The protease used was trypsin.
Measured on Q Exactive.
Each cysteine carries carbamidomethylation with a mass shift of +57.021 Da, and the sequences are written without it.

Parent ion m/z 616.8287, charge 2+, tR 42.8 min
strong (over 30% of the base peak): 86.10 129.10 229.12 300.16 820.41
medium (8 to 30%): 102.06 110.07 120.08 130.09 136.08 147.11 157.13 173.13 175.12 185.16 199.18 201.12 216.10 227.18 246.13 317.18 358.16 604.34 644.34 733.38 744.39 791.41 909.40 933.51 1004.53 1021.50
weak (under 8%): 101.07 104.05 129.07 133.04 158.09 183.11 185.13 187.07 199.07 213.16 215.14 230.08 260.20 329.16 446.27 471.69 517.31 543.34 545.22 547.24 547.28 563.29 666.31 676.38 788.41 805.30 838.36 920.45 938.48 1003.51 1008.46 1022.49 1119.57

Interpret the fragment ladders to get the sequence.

The precursor, m/z 616.8287 with charge state 2+, has neutral mass 1231.643 Da.

Take water plus a proton (19.018) as the start and read the y series from the C-terminus:
y1 175.12: +156.10 = R
y 446.27: +271.15 = a gap (residues unknown)
y 517.31: +71.04 = A
y 604.34: +87.03 = S
y 733.38: +129.04 = E
y 820.41: +87.03 = S
y 933.51: +113.10 = L/I
y 1004.53: +71.02 = A
y 1119.57: +115.04 = D
From the last y ion to the intact peptide (MH+): 113.08 = L/I

b series, N-terminal residue first, counted from a proton (1.007):
b2 229.12: +228.11 = tentatively D + L/I, or E + V, or M + P, order unknown
b3 300.16: +71.04 = A

That gives LDALSESA{271.15}R; these steps do not settle the rest. Leu and Ile weigh the same, so both are written L.

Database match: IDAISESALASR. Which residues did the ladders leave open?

LAS weighs 271.153, for the gap of 271.15.
Peptide mass: 1231.641 Da (calculated).

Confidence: firm, 99%
Identified fragments: 175.12 -> y1, 446.27 -> y4, 517.31 -> y5, 604.34 -> y6, 733.38 -> y7, 820.41 -> y8, 933.51 -> y9, 1004.53 -> y10, 1119.57 -> y11, 229.12 -> b2, 300.16 -> b3, 158.09 -> y1-NH3, 201.12 -> a2, 157.13 -> int AI-CO, 185.13 -> int AI, 187.07 -> int DA, 86.10 -> imm. L/I, 102.06 -> imm. E